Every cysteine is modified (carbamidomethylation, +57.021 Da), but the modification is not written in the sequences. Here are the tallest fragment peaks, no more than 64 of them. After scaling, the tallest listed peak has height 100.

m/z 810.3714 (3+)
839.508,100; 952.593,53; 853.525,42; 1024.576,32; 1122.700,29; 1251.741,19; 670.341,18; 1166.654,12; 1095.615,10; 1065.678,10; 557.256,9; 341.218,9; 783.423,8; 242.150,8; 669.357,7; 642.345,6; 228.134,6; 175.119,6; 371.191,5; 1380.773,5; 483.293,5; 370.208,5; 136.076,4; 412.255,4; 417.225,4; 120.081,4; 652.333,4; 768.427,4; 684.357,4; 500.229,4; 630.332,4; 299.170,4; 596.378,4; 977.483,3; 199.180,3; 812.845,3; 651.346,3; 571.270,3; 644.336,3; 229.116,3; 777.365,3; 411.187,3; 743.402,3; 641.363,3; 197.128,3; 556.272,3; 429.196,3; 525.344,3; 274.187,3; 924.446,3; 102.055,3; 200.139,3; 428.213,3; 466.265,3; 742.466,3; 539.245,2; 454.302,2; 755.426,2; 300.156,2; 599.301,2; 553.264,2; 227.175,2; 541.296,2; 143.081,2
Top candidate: IDLSNYVPSEEEEFM(ox)NVNQR
Probability: 90%
Could also be: -
Modified residues: oxidation on M15
Monoisotopic mass: 2428.0853 Da
Precursor error: +2.9 ppm
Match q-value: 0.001
Precursor neutral mass: 2428.092 Da
Order not fixed by the main ion series: I1-D2, L3-V7, P8-E13, N16-V17, N18-Q19
Annotation:
839.508,100 (unassigned); 952.593,53 (unassigned); 853.525,42 (unassigned); 1024.576,32 (unassigned); 1122.700,29 (unassigned); 1251.741,19 (unassigned); 670.341,18 (unassigned); 1166.654,12 (unassigned); 1095.615,10 (unassigned); 1065.678,10 (unassigned); 557.256,9 (unassigned); 341.218,9 (unassigned); 783.423,8 (unassigned); 242.150,8 (unassigned); 669.357,7 (unassigned); 642.345,6 (unassigned); 228.134,6 (unassigned); 175.119,6 (y1); 371.191,5 (unassigned); 1380.773,5 (unassigned); 483.293,5 (unassigned); 370.208,5 (unassigned); 136.076,4 (immonium Y); 412.255,4 (unassigned); 417.225,4 (y3); 120.081,4 (immonium F); 652.333,4 (unassigned); 768.427,4 (unassigned); 684.357,4 (unassigned); 500.229,4 (unassigned); 630.332,4 (y5); 299.170,4 (unassigned); 596.378,4 (unassigned); 977.483,3 (unassigned); 199.180,3 (unassigned); 812.845,3 (y13^2); 651.346,3 (unassigned); 571.270,3 (unassigned); 644.336,3 (unassigned); 229.116,3 (b2); 777.365,3 (y6); 411.187,3 (unassigned); 743.402,3 (unassigned); 641.363,3 (unassigned); 197.128,3 (unassigned); 556.272,3 (unassigned); 429.196,3 (unassigned); 525.344,3 (unassigned); 274.187,3 (unassigned); 924.446,3 (y7); 102.055,3 (immonium E); 200.139,3 (unassigned); 428.213,3 (unassigned); 466.265,3 (unassigned); 742.466,3 (unassigned); 539.245,2 (unassigned); 454.302,2 (unassigned); 755.426,2 (unassigned); 300.156,2 (unassigned); 599.301,2 (unassigned); 553.264,2 (unassigned); 227.175,2 (unassigned); 541.296,2 (unassigned); 143.081,2 (unassigned)

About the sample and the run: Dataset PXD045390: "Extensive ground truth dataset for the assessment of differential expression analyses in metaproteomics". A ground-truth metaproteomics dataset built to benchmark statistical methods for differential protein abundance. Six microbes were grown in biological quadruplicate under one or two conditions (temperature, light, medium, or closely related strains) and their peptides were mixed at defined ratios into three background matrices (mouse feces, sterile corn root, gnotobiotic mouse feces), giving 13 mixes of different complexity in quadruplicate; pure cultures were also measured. The digesting enzyme was trypsin. Fragmentation by HCD; spectra measured on Orbitrap Exploris 480.